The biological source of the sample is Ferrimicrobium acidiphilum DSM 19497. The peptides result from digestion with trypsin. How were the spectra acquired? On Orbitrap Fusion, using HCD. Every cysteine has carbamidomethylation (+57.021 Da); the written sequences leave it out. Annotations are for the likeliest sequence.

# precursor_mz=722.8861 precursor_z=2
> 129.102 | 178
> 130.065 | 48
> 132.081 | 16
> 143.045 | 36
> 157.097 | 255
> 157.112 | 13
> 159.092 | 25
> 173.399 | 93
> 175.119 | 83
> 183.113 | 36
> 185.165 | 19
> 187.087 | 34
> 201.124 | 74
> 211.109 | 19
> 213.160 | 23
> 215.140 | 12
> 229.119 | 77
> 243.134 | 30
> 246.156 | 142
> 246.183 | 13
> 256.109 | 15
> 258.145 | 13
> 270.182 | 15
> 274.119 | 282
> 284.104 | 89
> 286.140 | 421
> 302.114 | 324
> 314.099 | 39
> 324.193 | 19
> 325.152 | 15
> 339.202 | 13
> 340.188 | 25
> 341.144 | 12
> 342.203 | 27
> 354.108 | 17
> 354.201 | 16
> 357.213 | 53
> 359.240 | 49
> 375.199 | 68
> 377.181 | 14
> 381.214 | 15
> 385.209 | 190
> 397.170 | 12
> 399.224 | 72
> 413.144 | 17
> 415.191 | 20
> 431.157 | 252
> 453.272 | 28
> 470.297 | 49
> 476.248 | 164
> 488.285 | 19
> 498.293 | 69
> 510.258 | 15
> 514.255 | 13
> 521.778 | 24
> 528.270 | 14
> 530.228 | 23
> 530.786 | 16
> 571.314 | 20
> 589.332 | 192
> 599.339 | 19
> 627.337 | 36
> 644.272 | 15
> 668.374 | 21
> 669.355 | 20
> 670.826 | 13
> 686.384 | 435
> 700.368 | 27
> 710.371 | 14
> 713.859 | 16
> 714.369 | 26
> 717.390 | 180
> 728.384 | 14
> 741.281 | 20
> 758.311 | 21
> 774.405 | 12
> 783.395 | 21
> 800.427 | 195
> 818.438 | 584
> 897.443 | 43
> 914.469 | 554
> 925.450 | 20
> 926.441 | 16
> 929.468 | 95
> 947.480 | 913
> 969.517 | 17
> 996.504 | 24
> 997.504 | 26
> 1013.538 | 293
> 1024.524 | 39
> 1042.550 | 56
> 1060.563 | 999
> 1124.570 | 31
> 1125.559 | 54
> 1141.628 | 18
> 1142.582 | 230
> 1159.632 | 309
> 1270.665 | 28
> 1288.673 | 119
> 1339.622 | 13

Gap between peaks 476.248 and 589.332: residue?
Gap of 113.084 observed, consistent with residue mass 113.084 for leucine or isoleucine (L/I).

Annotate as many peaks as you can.
y1 at 175.119; y2 at 246.156; y3 at 375.199; y4 at 476.248; y5 at 589.332; y6 at 717.390; y7 at 818.438; y8 at 947.480; y9 at 1060.563; y9 2+ at 530.786; y10 at 1159.632; y11 at 1288.673; b2 at 157.097; b3 at 286.140; b4 at 385.209; b5 at 498.293; b6 at 627.337; b7 at 728.384; b12 at 1270.665; y6-NH3 at 700.368; y7-H2O at 800.427; y8-H2O at 929.468; y9-H2O at 1042.550; y9-H2O 2+ at 521.778; y10-H2O at 1141.628; b7-H2O at 710.371; a2 at 129.102; a3 at 258.145; a4 at 357.213; a5 at 470.297; a6 at 599.339; prec-NH3 2+ at 714.369; int(VL-CO) at 185.165; int(VE-CO) at 201.124; int(VE-H2O) at 211.109; int(VL) at 213.160; int(LT) at 215.140; int(VE) at 229.119; int(LE) at 243.134; int(EVL-H2O) at 324.193; int(EVL) at 342.203

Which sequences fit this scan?
GVEVLETQLTQ(+0.98)AR - 0.99

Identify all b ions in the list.
b2, b3, b4, b5, b6, b7 and b12.

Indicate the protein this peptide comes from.
Cell wall synthesis protein Wag31 (divIVA, A0A0D8FTM7), residues 38 to 50.

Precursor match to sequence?
The error is +0.5 ppm relative to the theoretical m/z of 722.8857.

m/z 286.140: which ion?
m/z 286.140 = b3; the first 3 residues (GVE), charge 1+.